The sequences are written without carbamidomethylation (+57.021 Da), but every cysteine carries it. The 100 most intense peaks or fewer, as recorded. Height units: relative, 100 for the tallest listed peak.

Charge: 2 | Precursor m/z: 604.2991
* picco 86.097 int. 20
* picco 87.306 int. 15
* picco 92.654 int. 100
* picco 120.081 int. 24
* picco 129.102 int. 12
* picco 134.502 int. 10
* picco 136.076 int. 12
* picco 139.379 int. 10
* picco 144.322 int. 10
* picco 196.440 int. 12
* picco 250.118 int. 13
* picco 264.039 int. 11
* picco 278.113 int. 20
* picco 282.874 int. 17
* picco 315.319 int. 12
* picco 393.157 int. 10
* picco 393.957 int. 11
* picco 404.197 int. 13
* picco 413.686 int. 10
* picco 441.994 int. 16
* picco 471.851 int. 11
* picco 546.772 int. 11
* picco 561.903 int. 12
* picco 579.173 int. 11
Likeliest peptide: NYNWLLCPK
Confidence: fairly confident
Modified residues: only the fixed ones
Formula: C56H82N14O14S
Theoretical neutral mass: 1206.5856 Da
Precursor mass error: -1.6 ppm
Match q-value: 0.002
Precursor neutral mass: 1206.584 Da
Labelled peaks: 278.113 -> b2, 86.097 -> Imm-L/I, 404.197 -> y3, 250.118 -> a2, 129.102 -> y1-H2O, 136.076 -> Imm-Y

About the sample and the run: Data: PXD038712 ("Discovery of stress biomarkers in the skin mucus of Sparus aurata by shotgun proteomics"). The biological source of the sample is Sparus aurata. Conditions of this sample: material: skin mucus; treatment: hypoxia. The protein sample was treated with trypsin for digestion. What were the spectra measured on? Q Exactive.